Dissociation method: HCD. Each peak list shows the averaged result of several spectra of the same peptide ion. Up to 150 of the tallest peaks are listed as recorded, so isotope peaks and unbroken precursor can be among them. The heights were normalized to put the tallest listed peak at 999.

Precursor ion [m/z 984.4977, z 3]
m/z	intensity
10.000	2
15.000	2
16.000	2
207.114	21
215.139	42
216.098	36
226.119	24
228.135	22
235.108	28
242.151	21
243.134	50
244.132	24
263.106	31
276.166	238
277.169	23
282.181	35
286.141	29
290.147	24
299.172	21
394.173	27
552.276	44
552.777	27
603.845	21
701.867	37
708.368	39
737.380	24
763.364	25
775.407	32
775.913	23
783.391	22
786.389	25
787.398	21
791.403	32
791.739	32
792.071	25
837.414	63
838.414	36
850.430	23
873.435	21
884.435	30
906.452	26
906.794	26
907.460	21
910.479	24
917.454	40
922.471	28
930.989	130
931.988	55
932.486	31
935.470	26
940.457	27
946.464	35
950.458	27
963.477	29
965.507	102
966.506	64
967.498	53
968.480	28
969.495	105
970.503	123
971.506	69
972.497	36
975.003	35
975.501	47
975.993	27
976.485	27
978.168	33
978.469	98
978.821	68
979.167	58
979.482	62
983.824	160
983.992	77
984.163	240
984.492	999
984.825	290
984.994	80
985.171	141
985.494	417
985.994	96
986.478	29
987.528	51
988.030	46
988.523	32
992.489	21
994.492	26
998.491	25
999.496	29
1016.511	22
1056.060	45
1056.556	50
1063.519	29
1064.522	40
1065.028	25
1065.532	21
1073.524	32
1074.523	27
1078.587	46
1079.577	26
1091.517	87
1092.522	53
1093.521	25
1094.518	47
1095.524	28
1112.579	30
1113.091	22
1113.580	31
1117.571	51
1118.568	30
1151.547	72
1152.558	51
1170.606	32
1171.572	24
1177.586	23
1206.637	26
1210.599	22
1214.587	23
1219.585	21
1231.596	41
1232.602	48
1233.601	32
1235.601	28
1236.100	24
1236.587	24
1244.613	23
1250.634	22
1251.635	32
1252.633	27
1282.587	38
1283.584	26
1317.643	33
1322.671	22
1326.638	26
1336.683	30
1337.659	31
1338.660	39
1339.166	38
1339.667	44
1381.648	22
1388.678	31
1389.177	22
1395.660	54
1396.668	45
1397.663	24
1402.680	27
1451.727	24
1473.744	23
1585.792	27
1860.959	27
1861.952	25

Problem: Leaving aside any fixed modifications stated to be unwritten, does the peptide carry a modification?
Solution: No modification to report.

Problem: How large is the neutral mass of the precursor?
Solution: 2950.471 Da, which is the difference m/z − 1.00728 multiplied by 3.

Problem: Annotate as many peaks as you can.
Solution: 276.166 y(2); 708.368 y(6); 837.414 y(7); 965.507 y(8); 1078.587 y(9); 603.845 y(10)^2; 775.407 y(13)^2; 1860.959 y(16); 930.989 y(16)^2; 987.528 y(17)^2; 1056.060 y(18)^2; 1251.635 y(21)^2; 906.452 y(23)^3; 935.470 y(24)^3; 235.108 b(2); 1091.517 b(9); 1402.680 b(12); 1338.660 b(23)^2; 216.098 y(4)-NH3^2; 922.471 y(16)-NH3^2; 207.114 a(2); 1063.519 a(9); 978.821 p-NH3^3; 984.492 p^3; 286.141 int(IGD); 277.169 y(2) M+1; 775.913 y(13)^2 M+1; 838.414 y(7) M+1; 906.794 y(23)^3 M+1; 966.506 y(8) M+1; 967.498 y(8) M+2; 979.167 p-NH3^3 M+1; 984.825 p^3 M+1; 985.171 p^3 M+2; 985.494 p^3 M+3; 988.030 y(17)^2 M+1; 988.523 y(17)^2 M+2; 1056.556 y(18)^2 M+1; 1079.577 y(9) M+1; 1092.522 b(9) M+1; 1093.521 b(9) M+2; 1339.166 b(23)^2 M+1; 1339.667 b(23)^2 M+2; 1861.952 y(16) M+1

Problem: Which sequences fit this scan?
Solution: {"FSTNYDLHLPVDVEDKIKEFIGDTR": "99%"}